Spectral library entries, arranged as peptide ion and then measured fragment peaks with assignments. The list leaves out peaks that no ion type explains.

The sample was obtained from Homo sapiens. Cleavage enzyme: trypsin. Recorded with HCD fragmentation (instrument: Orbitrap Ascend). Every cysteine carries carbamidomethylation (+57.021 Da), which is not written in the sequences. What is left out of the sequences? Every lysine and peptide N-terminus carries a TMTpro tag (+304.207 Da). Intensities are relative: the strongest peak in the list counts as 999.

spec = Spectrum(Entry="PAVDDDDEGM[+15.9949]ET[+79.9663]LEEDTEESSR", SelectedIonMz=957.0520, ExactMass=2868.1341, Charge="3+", m_z=[158.09,175.12,205.06,231.06,245.08,259.07,262.15,277.08,305.21,316.10,334.11,346.09,349.18,445.31,461.11,473.30,478.22,544.38,572.37,607.27,687.40,690.30,708.31,802.43,823.34,917.45,934.37,952.38,1014.47,1032.48,1063.41,1081.43,1133.53,1161.52,1194.51,1200.53,1218.54,1277.55,1301.58,1365.58,1406.59,1494.61], h=[59,155,98,63,82,50,120,67,57,87,57,69,351,74,83,414,250,68,600,142,287,53,510,235,392,331,159,891,60,555,177,999,84,587,242,124,392,381,54,154,183,53], ion=["y1-NH3","y1","internal GM[+15.9949]","internal DD","internal DE","internal M[+15.9949]E-H2O","y2","internal M[+15.9949]E","intact tag","internal EGM[+15.9949]-H2O","internal EGM[+15.9949]","internal DDD","y3","a2","internal DDDD","b2","y4","a3","b3","y5","b4","y6-H2O","y6","b5","y7","b6","y8-H2O","y8","b7-H2O","b7","y9-H2O","y9","a8","b8","y10","b9-H2O","b9","y11-H3PO4","b10-CH4SO","b10","y12-H3PO4","b11"])
ID confidence: 0.99

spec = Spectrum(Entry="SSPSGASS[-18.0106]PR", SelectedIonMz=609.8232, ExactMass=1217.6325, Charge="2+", m_z=[175.12,255.14,272.17,305.21,324.17,341.19,392.25,410.21,479.28,600.82,663.37,720.38,722.36,740.37,763.43,791.42,827.40,878.45,947.48], h=[76,14,40,17,31,20,48,21,56,999,12,42,17,44,30,162,21,13,28], ion=["y1","y2-NH3","y2","intact tag","y3-NH3","y3","b1","y4-H2O","b2","precursor-H2O^2","b4","b5","y8-H2O","y8","a6","b6","y9","b7","b8"])
ID confidence: 0.90

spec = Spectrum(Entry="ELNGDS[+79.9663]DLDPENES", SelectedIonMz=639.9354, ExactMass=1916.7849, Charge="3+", m_z=[217.08,305.21,324.12,331.12,341.14,342.13,406.26,434.26,470.19,529.33,547.34,557.22,558.20,575.23,661.38,718.40,833.43,1017.48,1115.46,1130.56,1245.59,1343.57], h=[494,128,110,105,633,200,130,999,330,135,724,117,202,206,549,302,168,347,208,126,548,193], ion=["y2-H2O","intact tag","internal DPE-H2O","y3-H2O","internal PEN","internal DPE","a1","b1","internal PENE","b2-H2O","b2","y5-H2O","y5-NH3","y5","b3","b4","b5","b7-H3PO4","b7","b8-H3PO4","b9-H3PO4","b9"])
ID confidence: 0.99

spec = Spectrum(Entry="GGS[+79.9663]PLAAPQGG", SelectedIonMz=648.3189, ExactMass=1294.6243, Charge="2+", m_z=[141.10,169.10,186.09,198.12,226.12,243.11,244.09,261.12,283.14,297.16,305.21,340.16,341.14,354.18,358.17,362.24,419.26,429.21,488.28,585.33,586.25,698.41,768.40,769.45,796.39,839.43,840.49,867.43,910.47,938.47], h=[47,25,19,158,887,180,112,149,97,47,25,32,200,26,999,56,34,245,590,94,99,234,126,483,222,38,594,397,21,356], ion=["internal AP-CO","internal AP","internal QG","internal PQ-CO","internal PQ","y3-H2O","y3-NH3","y3","internal PQG","internal APQ","intact tag","y4-H2O","y4-NH3","internal APQG","y4","b1","b2","y5","b3-H3PO4","b4-H3PO4","b3","b5-H3PO4","a5","b6-H3PO4","b5","a6","b7-H3PO4","b6","a7","b7"])
ID confidence: 0.99